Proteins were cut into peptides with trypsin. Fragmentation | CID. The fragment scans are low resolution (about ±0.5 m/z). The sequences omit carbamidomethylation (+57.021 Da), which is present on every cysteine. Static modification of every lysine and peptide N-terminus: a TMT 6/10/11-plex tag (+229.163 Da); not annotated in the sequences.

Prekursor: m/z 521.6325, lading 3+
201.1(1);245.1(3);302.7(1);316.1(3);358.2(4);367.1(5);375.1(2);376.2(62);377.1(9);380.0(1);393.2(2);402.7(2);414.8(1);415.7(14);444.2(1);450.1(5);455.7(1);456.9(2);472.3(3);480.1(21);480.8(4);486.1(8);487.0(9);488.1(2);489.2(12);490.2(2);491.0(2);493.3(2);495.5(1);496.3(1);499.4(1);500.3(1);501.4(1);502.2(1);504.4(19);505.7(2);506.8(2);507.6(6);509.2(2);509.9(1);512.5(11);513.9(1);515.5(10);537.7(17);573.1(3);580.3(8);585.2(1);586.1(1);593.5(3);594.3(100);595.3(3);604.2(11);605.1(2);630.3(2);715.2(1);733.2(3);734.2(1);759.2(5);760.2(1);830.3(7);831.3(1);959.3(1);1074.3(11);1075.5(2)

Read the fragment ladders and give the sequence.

The precursor ion at m/z 521.6325 carries charge 3+, so its neutral mass is 1561.876 Da.

y series, C-terminal end first, starting from the mass of water plus a proton (19.018):
y1 376.2: +357.2 = K(+229.16)
y2 489.2: +113.0 = L/I
y3 604.2: +115.0 = D
y4 733.2: +129.0 = E
Whole peptide (MH+) minus the last y ion: 829.7 = an open gap

Take a proton (1.007) as the start and read the b series from the N-terminus:
b 573.1: +572.1 = an open gap
b 759.2: +186.1 = W
b 830.3: +71.1 = A
b 959.3: +129.0 = E
b 1074.3: +115.0 = D
The gap from the last b ion to the whole peptide (MH+, less water) is 470.6, which corresponds to maybe K(+229.16) + L/I; order not shown

Sequence with mass gaps: <572.1>WAEDLK. Leu and Ile weigh the same, so both are written L.

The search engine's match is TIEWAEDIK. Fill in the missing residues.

[+229.1629]-TIE weighs 572.337, for the gap of 572.1.
Whole peptide: calculated 1561.876 Da, measured 1561.876.

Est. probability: 99%
Explained peaks:
ion	m/z
y2++	245.1
y4++	367.1
y1+	376.2
y1+ M+1	377.1
y5++	402.7
b5++	415.7
b6++	480.1
y6-H2O++ or y6-NH3++	487.0
y2+	489.2
y2+ M+1	490.2
p-H2O+++	515.5
b7++	537.7
b3+	573.1
b8++	594.3
y3+	604.2
y3+ M+1	605.1
y4+	733.2
y4+ M+1	734.2
b4+	759.2
b4+ M+1	760.2
b5+	830.3
b5+ M+1	831.3
b6+	959.3
b7+	1074.3
b7+ M+1	1075.5